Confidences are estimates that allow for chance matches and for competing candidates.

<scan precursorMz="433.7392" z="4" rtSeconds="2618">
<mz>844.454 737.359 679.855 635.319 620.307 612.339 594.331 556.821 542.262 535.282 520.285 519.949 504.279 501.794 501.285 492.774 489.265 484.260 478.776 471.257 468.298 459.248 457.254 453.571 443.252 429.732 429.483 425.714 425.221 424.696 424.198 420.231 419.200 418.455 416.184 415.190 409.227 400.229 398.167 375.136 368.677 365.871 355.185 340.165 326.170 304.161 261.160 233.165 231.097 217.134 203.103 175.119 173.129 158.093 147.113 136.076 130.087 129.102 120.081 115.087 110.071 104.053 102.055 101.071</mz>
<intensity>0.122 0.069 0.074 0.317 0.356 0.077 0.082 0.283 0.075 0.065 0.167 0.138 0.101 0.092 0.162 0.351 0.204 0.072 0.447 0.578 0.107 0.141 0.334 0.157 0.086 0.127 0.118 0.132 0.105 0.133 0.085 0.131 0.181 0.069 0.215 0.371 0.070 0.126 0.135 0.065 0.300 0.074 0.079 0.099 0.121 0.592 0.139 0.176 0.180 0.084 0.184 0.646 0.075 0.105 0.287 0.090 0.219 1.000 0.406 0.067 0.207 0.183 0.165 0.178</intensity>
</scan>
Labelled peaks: 147.113 y1 | 489.265 y4 | 620.307 y5 | 400.229 b6^2 | 457.254 b7^2 | 492.774 b8^2 | 556.821 b9^2 | 679.855 b11^2 | 453.571 b11^3 | 129.102 y1-H2O | 130.087 y1-NH3 | 471.257 y4-H2O | 443.252 b3-NH3 | 484.260 b8-NH3^2 | 429.483 parent-NH3^4 | 375.136 internal-MDQ | 101.071 Imm-Q | 102.055 Imm-E | 104.053 Imm-M | 120.081 Imm-F | 429.732 parent-NH3^4 isotope
First choice: RFRLPENAKMDQVK
Conf.: high
Modifications: none | Chemical formula: C75H126N24O21S | Monoisotopic mass: 1730.9250 Da | Mass error: +1.5 ppm | Intensity explained: 43% | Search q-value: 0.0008 | Observed mass: 1730.928 Da | Order not fixed by the main ion series: R1-E6, Q12-V13

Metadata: The protease used was trypsin. The instrument was Orbitrap Exploris 480, and the fragmentation method was HCD.